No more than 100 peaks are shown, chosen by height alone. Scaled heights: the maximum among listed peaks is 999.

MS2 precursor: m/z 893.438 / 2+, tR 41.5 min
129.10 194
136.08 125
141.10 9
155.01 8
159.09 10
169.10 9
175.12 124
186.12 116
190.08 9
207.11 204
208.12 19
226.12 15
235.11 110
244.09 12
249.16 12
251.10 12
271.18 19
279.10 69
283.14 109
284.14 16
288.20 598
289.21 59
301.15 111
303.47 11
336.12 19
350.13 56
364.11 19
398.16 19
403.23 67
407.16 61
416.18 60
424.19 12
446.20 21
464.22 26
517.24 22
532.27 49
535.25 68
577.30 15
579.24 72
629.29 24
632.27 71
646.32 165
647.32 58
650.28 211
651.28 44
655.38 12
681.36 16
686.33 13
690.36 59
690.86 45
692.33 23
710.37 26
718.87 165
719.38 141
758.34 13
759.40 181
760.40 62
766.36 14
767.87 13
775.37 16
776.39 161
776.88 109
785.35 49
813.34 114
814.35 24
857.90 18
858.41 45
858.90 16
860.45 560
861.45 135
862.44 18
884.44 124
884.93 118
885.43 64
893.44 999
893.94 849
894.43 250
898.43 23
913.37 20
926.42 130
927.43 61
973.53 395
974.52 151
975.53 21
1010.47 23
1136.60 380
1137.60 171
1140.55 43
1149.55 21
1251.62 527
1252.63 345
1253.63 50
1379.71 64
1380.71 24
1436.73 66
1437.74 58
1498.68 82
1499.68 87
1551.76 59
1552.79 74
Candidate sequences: {"AYDGKDYLTLNEDLR": "confident, 99%"}
Formula: C78H120N20O28
Intensity explained: 90%
Backbone bonds with an ion: 13 of 14
Source protein: HLA class I histocompatibility antigen, alpha chain E (HLA-E, P13747)
Measured neutral mass: 1784.861 Da
Residues whose order the peaks leave open: A1-Y2
Peak labels:
136.08 Imm-Y
175.12 y1
186.12 int(GK)
207.11 a2
208.12 a2 isotope
235.11 b2
244.09 int(NE)
251.10 int(YD-CO)
271.18 y2-NH3
279.10 int(YD)
288.20 y2
289.21 y2 isotope
301.15 int(DGK)
336.12 int(YDG)
350.13 b3
403.23 y3
407.16 b4
416.18 int(DGKD)
464.22 int(YDGK)
517.24 b5-H2O
532.27 y4
535.25 b5
629.29 y5-NH3
632.27 b6-H2O
646.32 y5
647.32 y5 isotope
650.28 b6
651.28 b6 isotope
681.36 y11-H2O++
690.36 y11++
690.86 y11++ isotope
692.33 b12++
710.37 y12-NH3++
718.87 y12++
719.38 y12++ isotope
759.40 y6
760.40 y6 isotope
767.87 y13-NH3++
776.39 y13++
776.88 y13++ isotope
785.35 a7
813.34 b7
814.35 b7 isotope
860.45 y7
861.45 y7 isotope
884.44 prec-H2O++
884.93 prec-H2O++ isotope
885.43 prec-H2O++ 2nd isotope
893.44 prec++
893.94 prec++ isotope
894.43 prec++ 2nd isotope
898.43 a8
926.42 b8
927.43 b8 isotope
973.53 y8
1136.60 y9
1137.60 y9 isotope
1140.55 b10
1251.62 y10
1252.63 y10 isotope
1253.63 y10 2nd isotope
1379.71 y11
1380.71 y11 isotope
1436.73 y12
1437.74 y12 isotope
1498.68 b13
1499.68 b13 isotope
1551.76 y13

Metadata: In terms of species, the sample is from Homo sapiens. Fragmentation technique: HCD.